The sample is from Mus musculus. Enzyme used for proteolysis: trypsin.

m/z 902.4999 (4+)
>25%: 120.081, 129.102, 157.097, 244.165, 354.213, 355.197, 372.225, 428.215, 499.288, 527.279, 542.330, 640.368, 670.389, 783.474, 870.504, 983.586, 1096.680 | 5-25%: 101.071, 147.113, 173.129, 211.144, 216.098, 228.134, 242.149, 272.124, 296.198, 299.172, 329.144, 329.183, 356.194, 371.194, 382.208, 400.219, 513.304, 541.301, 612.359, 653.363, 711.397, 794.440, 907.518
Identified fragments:
147.113: y1
244.165: y2
372.225: y3
542.330: y5
670.389: y6
783.474: y7
870.504: y8
983.586: y9
1096.680: y10
157.097: b2
371.194: b4
428.215: b5
527.279: b6
640.368: b7
711.397: b8
354.213: y3-H2O
355.197: y3-NH3
653.363: y6-NH3
794.440: b9-H2O
907.518: b10-H2O
129.102: a2
400.219: a5
499.288: a6
216.098: QS internal
228.134: IN internal
242.149: LQ internal
272.124: VDG internal
299.172: ALN internal
329.183: TIN internal
356.194: NLQ internal
101.071: Q immonium
What it could be:
1. GVVDGVLATINLQSQQELM(ox)ALNTVLLSIQGIQPK, 90%
Elemental formula: C158H272N42O51S | Calculated mass: 3605.9702 Da | Mass error: +0.1 ppm | Bonds covered: 15 of 33 | Organism: Mus musculus | Observed mass: 3605.970 Da